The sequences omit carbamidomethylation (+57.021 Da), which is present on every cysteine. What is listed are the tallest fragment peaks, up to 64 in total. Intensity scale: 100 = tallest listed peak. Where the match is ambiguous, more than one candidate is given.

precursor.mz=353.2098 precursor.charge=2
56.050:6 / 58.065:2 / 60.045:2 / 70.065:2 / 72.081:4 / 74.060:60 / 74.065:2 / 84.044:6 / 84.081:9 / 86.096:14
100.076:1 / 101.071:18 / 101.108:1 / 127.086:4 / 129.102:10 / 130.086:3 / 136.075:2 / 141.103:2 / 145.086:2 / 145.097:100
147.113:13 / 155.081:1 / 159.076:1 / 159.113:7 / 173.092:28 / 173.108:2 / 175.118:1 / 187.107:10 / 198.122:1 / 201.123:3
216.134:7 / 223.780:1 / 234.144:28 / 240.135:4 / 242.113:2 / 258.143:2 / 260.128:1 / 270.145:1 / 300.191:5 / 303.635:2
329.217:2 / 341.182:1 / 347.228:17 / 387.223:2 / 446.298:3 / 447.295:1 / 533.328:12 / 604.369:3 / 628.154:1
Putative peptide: TASVLSK
Estimated probability: 0.99
Alternatives: none in contention
Modifications: none | Formula: C30H56N8O11 | Monoisotopic mass: 704.4069 Da | Precursor neutral mass: 704.405 Da | Stretches of unproven order: none
What each peak is: y1 (147.11), y2 (234.14), y3 (347.23), y4 (446.30), y5 (533.33), y6 (604.37), b2 (173.09), b3 (260.13), y1-H2O (129.10), y1-NH3 (130.09), y2-H2O (216.13), y3-H2O (329.22), b2-H2O (155.08), b3-H2O (242.11), b4-H2O (341.18), a1 (74.06), a2 (145.10), internal AS (159.08), internal SV-CO (159.11), internal SV (187.11), internal LS (201.12), internal ASV-H2O (240.14), internal ASV (258.14), internal SVL (300.19), internal SVLS (387.22), immonium S (60.05), immonium V (72.08), immonium K-NH3 (84.08), immonium L/I (86.10), immonium K (101.11)

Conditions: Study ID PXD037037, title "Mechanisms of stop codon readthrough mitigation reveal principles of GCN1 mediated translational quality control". Organisms in this study: Caenorhabditis elegans and Homo sapiens. The proteins underwent trypsin digestion. The instrument in this experiment was Q Exactive HF; ions were fragmented by HCD.